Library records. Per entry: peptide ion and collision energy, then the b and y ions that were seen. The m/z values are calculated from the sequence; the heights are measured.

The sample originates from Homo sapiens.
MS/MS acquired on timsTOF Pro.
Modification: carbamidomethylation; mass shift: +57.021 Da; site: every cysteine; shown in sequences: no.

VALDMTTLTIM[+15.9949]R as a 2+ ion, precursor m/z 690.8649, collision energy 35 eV
[399.224] 71 (b_4)
[435.238] 91 (y_3)
[530.264] 35 (b_5)
[536.286] 73 (y_4)
[631.312] 46 (b_6)
[649.370] 44 (y_5)
[732.360] 71 (b_7)
[750.418] 45 (y_6)
[851.466] 100 (y_7)
[982.506] 36 (y_8)
[1097.533] 29 (y_9)
[1206.611] 64 (b_11)
[1210.617] 33 (y_10)
[1281.654] 14 (y_11)

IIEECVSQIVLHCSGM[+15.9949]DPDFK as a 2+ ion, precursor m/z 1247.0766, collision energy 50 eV
[294.181] 15 (y_2)
[506.261] 100 (y_4)
[744.360] 21 (b_6)
[831.392] 10 (b_7)
[912.377] 20 (y_8)
[959.450] 21 (b_8)
[1072.407] 19 (y_9)
[1209.466] 6 (y_10)

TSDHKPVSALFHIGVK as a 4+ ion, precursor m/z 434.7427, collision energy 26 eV
[246.181] 51 (y_2)
[277.176] 63 (y_5++)
[285.138] 50 (b_5++)
[303.203] 56 (y_3)
[350.711] 52 (y_6++)
[383.198] 40 (b_7++)
[407.253] 35 (y_7++)
[416.287] 91 (y_4)
[441.173] 17 (b_4)
[462.233] 100 (b_9++)
[486.287] 45 (y_9++)
[518.775] 32 (b_10++)
[553.346] 40 (y_5)
[569.268] 79 (b_5)
[584.348] 63 (y_11++)
[648.395] 53 (y_12++)
[660.838] 19 (b_12++)
[700.414] 58 (y_6)
[813.498] 35 (y_7)
[884.535] 48 (y_8)
[923.458] 40 (b_9)
[971.567] 37 (y_9)
[1036.542] 32 (b_10)

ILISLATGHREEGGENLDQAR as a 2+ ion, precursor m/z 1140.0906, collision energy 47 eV
[374.215] 73 (y_3)
[611.413] 52 (b_6)
[716.369] 27 (y_6)
[845.411] 32 (y_7)
[959.454] 100 (y_9)

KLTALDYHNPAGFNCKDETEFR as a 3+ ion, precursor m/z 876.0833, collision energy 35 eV
[322.187] 100 (y_2)
[343.234] 34 (b_3)
[414.271] 27 (b_4)
[471.756] 60 (b_8++)
[527.355] 50 (b_5)
[528.777] 88 (b_9++)
[552.278] 34 (y_4)
[599.761] 82 (y_9++)
[612.822] 87 (b_11++)
[641.333] 98 (b_12++)
[642.382] 34 (b_6)
[673.296] 61 (y_10++)
[681.320] 24 (y_5)
[714.867] 89 (b_13++)
[785.851] 41 (y_13++)
[796.347] 29 (y_6)
[805.445] 24 (b_7)
[842.873] 57 (y_14++)
[851.904] 28 (b_15++)
[911.402] 78 (y_15++)
[924.442] 12 (y_7)
[942.504] 52 (b_8)
[973.465] 56 (b_17++)
[992.934] 67 (y_16++)
[1050.447] 49 (y_17++)
[1056.547] 12 (b_9)
[1084.473] 26 (y_8)
[1106.990] 77 (y_18++)
[1142.508] 100 (y_19++)
[1153.031] 89 (b_20++)
[1193.032] 47 (y_20++)
[1249.574] 12 (y_21++)
[1402.606] 57 (y_11)

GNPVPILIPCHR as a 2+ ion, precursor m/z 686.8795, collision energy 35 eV
[269.124] 46 (b_3)
[368.193] 32 (b_4)
[569.261] 75 (y_4)
[682.345] 23 (y_5)
[691.414] 37 (b_7)
[795.429] 43 (y_6)
[908.513] 38 (y_7)
[1005.566] 100 (y_8)
[1104.635] 12 (y_9)
[1201.687] 6 (y_10)

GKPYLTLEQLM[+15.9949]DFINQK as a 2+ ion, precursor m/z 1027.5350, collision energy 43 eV
[389.214] 12 (y_3)
[446.240] 73 (b_4)
[502.298] 100 (y_4)
[559.324] 68 (b_5)
[649.367] 33 (y_5)
[660.372] 42 (b_6)
[764.394] 30 (y_6)
[773.456] 25 (b_7)
[902.498] 52 (b_8)
[911.429] 70 (y_7)
[1024.513] 30 (y_8)
[1030.557] 26 (b_9)
[1143.641] 59 (b_10)
[1152.572] 69 (y_9)
[1281.614] 40 (y_10)
[1495.746] 25 (y_12)
[1552.772] 21 (b_13)

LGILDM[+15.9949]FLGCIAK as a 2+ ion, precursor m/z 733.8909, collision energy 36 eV
[284.197] 35 (b_3)
[397.281] 41 (b_4)
[491.265] 34 (y_4)
[512.308] 31 (b_5)
[548.286] 78 (y_5)
[659.343] 48 (b_6)
[661.370] 100 (y_6)
[806.412] 36 (b_7)
[808.439] 31 (y_7)
[919.496] 38 (b_8)
[955.474] 33 (y_8)
[1070.501] 36 (y_9)
[1183.585] 7 (y_10)
[1353.691] 28 (y_12)